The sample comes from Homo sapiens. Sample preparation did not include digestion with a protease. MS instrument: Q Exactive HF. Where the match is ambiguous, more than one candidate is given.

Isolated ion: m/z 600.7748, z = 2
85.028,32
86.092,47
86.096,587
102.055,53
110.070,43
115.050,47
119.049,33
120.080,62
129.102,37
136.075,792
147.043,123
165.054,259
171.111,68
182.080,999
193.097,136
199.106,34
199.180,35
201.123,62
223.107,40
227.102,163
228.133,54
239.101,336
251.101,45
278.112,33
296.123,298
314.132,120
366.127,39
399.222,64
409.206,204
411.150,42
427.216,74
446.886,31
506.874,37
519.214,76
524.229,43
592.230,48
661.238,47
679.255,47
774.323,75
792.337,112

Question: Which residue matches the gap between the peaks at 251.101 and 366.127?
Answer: Taking the difference yields 115.026, in agreement with aspartate (D), residue mass 115.027.

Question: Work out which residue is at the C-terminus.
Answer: Y, that is, tyrosine.

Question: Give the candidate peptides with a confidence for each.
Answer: YSDPESIIGGY, 0.99

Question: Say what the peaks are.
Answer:
mz,ion
86.096,immonium L/I
102.055,immonium E
115.050,internal GG
136.075,immonium Y
171.111,internal IG
182.080,y1
199.106,internal PE-CO
201.123,internal SI
223.107,a2
227.102,internal PE
228.133,internal IGG
239.101,y2
251.101,b2
278.112,y3-H2O
296.123,y3
314.132,internal PES
366.127,b3
409.206,y4
427.216,internal PESI
661.238,b6-H2O
679.255,b6
774.323,b7-H2O
792.337,b7

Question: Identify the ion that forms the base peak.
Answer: m/z 182.080 corresponds to y1, i.e. the last residue (Y), charge 1+.

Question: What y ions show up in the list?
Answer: y1, y2, y3 and y4.

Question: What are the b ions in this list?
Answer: b2, b3, b6 and b7.

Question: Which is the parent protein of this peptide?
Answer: Probable serine carboxypeptidase CPVL (CPVL, Q9H3G5), residues 239 to 249.